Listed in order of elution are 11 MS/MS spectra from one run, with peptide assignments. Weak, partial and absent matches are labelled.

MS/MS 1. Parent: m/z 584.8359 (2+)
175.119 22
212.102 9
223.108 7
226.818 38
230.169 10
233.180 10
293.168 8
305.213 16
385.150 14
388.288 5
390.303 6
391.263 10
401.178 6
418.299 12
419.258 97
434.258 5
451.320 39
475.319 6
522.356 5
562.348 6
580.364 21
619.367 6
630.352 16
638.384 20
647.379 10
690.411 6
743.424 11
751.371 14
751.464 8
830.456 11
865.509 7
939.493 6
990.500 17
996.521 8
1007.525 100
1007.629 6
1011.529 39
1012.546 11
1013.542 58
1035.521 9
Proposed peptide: (+304.21)-IGYINER
Posterior probability: 0.90
Peak annotations: 175.119 is y1 +R, 751.371 is y6, 418.299 is b1 +(+304.21)-I, 475.319 is b2 +G, 638.384 is b3 +Y, 751.464 is b4 +I, 865.509 is b5 +N, 401.178 is y3-NH3, 390.303 is a1, 305.213 is intact tag

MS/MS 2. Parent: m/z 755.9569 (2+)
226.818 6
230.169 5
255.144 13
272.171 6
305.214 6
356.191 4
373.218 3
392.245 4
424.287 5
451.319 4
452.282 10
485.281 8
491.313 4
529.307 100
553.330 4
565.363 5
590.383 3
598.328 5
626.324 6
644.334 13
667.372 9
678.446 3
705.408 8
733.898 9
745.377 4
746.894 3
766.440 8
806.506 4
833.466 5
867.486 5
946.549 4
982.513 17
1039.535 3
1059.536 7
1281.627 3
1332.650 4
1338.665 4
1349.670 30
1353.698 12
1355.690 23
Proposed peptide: (+304.21)-SVVDQINK(+304.21)
Posterior probability: 0.90
Peak annotations: 451.319 is y1 +K(+304.21), 565.363 is y2 +N, 678.446 is y3 +I, 806.506 is y4 +Q, 392.245 is b1 +(+304.21)-S, 491.313 is b2 +V, 590.383 is b3 +V, 705.408 is b4 +D, 833.466 is b5 +Q, 946.549 is b6 +I, 305.214 is intact tag

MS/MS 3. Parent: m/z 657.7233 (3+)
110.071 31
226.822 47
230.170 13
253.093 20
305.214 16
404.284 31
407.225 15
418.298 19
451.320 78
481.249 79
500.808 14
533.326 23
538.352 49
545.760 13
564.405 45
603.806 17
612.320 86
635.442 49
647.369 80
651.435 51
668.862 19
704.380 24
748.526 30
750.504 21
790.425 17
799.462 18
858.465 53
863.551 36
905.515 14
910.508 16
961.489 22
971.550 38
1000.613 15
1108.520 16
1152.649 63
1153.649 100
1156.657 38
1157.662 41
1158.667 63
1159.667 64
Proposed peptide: (+304.21)-VENPNLHDLAIK(+304.21)
Posterior probability: 0.99
Peak annotations: 451.320 is y1 +K(+304.21), 564.405 is y2 +I, 635.442 is y3 +A, 748.526 is y4 +L, 863.551 is y5 +D, 1000.613 is y6 +H, 500.808 is y6²⁺, 404.284 is b1 +(+304.21)-V, 533.326 is b2 +E, 647.369 is b3 +N, 858.465 is b5 +PN, 971.550 is b6 +L, 612.320 is b8²⁺ +HD, 668.862 is b9²⁺ +L, 704.380 is b10²⁺ +A, 603.806 is b8-NH3²⁺, 253.093 is int(HD), 110.071 is imm(H), 305.214 is intact tag
Probable co-eluting peptide: (+304.21)-IENENGM(+15.99)IVLSK(+304.21) (3+, m/z 657.71): 538.352 is y2, 651.435 is y3, 750.504 is y4, 790.425 is b4, 961.489 is b6, 1108.520 is b7

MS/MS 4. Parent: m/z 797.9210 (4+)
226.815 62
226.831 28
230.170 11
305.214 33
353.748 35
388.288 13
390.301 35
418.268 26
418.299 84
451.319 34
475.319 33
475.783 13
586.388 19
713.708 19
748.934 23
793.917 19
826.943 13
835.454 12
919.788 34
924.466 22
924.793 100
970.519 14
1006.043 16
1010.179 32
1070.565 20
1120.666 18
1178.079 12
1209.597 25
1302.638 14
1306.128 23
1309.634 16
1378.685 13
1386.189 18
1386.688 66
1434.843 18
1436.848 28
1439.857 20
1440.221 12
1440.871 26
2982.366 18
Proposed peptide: (+304.21)-IPAWYDEAGNVYVGRNEDEVRK(+304.21)
Posterior probability: 0.90
Peak annotations: 451.319 is y1 +K(+304.21), 353.748 is y3²⁺ +VR, 418.268 is y4²⁺ +E, 475.783 is y5²⁺ +D, 713.708 is y16³⁺, 1386.189 is y21²⁺, 924.466 is y21³⁺, 418.299 is b1 +(+304.21)-I, 586.388 is b3 +PA, 390.301 is a1, 305.214 is intact tag

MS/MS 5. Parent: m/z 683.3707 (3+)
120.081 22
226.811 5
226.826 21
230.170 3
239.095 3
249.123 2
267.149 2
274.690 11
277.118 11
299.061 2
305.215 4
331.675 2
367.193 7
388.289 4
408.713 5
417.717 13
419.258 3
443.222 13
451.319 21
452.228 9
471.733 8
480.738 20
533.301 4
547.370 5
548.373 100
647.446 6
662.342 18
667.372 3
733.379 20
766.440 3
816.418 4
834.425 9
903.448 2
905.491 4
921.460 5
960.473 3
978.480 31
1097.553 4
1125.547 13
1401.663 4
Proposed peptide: (+304.21)-NGGEATSGFFEVPK(+304.21)
Posterior probability: 0.99
Peak annotations: 451.319 is y1 +K(+304.21), 548.373 is y2 +P, 274.690 is y2²⁺, 647.446 is y3 +V, 419.258 is b1 +(+304.21)-N, 533.301 is b3 +GG, 662.342 is b4 +E, 733.379 is b5 +A, 834.425 is b6 +T, 921.460 is b7 +S, 978.480 is b8 +G, 1125.547 is b9 +F, 1401.663 is b11 +FE, 816.418 is b6-H2O, 903.448 is b7-H2O, 960.473 is b8-H2O, 1097.553 is a9, 249.123 is int(FE-CO), 277.118 is int(FE), 120.081 is imm(F), 305.215 is intact tag

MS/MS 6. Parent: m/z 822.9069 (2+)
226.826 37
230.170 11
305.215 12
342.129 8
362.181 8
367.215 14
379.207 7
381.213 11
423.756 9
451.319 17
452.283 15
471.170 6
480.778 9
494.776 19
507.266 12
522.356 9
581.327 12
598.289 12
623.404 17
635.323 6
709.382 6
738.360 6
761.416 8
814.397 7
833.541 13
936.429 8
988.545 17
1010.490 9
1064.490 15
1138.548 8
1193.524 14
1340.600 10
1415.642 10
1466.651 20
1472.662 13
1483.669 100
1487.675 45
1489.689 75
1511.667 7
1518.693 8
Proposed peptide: (+304.21)-FEQDWQGAFGR
Posterior probability: 0.99
Peak annotations: 379.207 is y3 +FGR, 507.266 is y5 +GA, 635.323 is y6 +Q, 936.429 is y8 +DW, 1064.490 is y9 +Q, 1193.524 is y10 +E, 452.283 is b1 +(+304.21)-F, 581.327 is b2 +E, 709.382 is b3 +Q, 1010.490 is b5 +DW, 1138.548 is b6 +Q, 362.181 is y3-NH3, 814.397 is precursor-NH3²⁺, 305.215 is intact tag

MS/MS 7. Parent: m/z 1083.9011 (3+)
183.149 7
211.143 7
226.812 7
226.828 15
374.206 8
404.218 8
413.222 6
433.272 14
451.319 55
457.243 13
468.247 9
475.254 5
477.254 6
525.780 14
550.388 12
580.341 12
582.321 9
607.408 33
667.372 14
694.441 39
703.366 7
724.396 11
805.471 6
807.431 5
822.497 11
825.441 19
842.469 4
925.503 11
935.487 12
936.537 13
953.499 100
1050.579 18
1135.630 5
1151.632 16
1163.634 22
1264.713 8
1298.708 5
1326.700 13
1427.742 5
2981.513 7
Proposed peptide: (+304.21)-QFSGTQPLYTLDGDGTLTNNQSGVK(+304.21)
Posterior probability: 0.99
Peak annotations: 451.319 is y1 +K(+304.21), 550.388 is y2 +V, 607.408 is y3 +G, 694.441 is y4 +S, 822.497 is y5 +Q, 936.537 is y6 +N, 1050.579 is y7 +N, 1151.632 is y8 +T, 1264.713 is y9 +L, 433.272 is b1 +(+304.21)-Q, 580.341 is b2 +F, 667.372 is b3 +S, 724.396 is b4 +G, 825.441 is b5 +T, 953.499 is b6 +Q, 1163.634 is b8 +PL, 1326.700 is b9 +Y, 1427.742 is b10 +T, 805.471 is y5-NH3, 807.431 is b5-H2O, 935.487 is b6-H2O, 925.503 is a6, 1298.708 is a9, 183.149 is int(PL-CO), 211.143 is int(PL), 374.206 is int(PLY), 475.254 is int(PLYT), 703.366 is int(PLYTLD)

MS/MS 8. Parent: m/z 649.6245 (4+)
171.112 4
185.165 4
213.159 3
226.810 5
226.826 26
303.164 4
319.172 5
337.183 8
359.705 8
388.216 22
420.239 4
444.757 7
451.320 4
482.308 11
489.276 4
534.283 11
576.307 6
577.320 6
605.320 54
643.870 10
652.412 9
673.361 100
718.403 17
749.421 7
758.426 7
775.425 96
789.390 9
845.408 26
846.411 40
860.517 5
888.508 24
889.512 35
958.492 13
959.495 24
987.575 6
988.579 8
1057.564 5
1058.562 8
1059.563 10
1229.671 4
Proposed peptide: (+304.21)-RVIEDQLQAGTLSEVAVPLPR
Posterior probability: 0.60
Peak annotations: 482.308 is y4, 652.412 is y6 +AV, 643.870 is b8²⁺, 758.426 is b11²⁺ +AGT, 1059.563 is y20-NH3²⁺, 749.421 is b11-H2O²⁺

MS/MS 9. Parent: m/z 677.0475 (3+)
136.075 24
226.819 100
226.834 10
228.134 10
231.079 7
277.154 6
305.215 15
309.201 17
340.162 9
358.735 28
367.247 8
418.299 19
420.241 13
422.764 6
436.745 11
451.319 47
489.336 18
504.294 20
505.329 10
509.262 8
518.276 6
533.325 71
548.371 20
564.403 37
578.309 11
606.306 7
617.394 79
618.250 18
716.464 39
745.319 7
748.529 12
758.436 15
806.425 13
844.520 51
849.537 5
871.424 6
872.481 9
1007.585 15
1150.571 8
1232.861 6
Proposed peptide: (+304.21)-DIPQNYDMALLK(+304.21)
Posterior probability: 0.99
Peak annotations: 451.319 is y1 +K(+304.21), 564.403 is y2 +L, 748.529 is y4 +AL, 420.241 is b1 +(+304.21)-D, 533.325 is b2 +I, 758.436 is b4 +PQ, 872.481 is b5 +N, 1150.571 is b7 +YD, 505.329 is a2, 340.162 is int(PQN), 618.250 is int(PQNYD), 136.075 is imm(Y), 305.215 is intact tag

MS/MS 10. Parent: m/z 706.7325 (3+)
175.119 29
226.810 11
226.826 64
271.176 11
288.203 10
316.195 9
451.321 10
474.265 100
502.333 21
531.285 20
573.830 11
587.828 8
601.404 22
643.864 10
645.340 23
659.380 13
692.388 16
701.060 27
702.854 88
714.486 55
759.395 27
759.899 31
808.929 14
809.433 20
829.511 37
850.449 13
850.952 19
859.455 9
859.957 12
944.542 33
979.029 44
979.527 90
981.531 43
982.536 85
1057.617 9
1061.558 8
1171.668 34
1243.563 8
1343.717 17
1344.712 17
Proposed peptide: (+304.21)-RNTVGDNLDDLVTILR
Posterior probability: 0.99
Peak annotations: 175.119 is y1 +R, 288.203 is y2 +L, 502.333 is y4 +TI, 601.404 is y5 +V, 714.486 is y6 +L, 829.511 is y7 +D, 944.542 is y8 +D, 1057.617 is y9 +L, 1171.668 is y10 +N, 1343.717 is y12 +GD, 474.265 is b6²⁺, 1061.558 is b7 +N, 531.285 is b7²⁺, 587.828 is b8²⁺ +L, 645.340 is b9²⁺ +D, 702.854 is b10²⁺ +D, 759.395 is b11²⁺ +L, 808.929 is b12²⁺ +V, 859.455 is b13²⁺ +T, 271.176 is y2-NH3, 659.380 is b3-NH3, 850.449 is b13-H2O²⁺, 701.060 is precursor-NH3³⁺, 759.899 is b11²⁺ 13C, 809.433 is b12²⁺ 13C, 850.952 is b13-H2O²⁺ 13C, 859.957 is b13²⁺ 13C, 1344.712 is y12 13C

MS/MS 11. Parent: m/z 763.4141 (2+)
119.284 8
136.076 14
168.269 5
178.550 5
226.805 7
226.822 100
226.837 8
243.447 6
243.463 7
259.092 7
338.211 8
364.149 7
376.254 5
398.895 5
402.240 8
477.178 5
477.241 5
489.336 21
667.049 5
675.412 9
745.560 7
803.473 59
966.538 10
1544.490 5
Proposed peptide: (+304.21)-ALWQYAEEIV
Posterior probability: 0.98
Peak annotations: 376.254 is b1 +(+304.21)-A, 489.336 is b2 +L, 675.412 is b3 +W, 803.473 is b4 +Q, 966.538 is b5 +Y, 364.149 is int(YAE), 136.076 is imm(Y)

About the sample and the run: The protease used was trypsin. The data come from Orbitrap Fusion Lumos.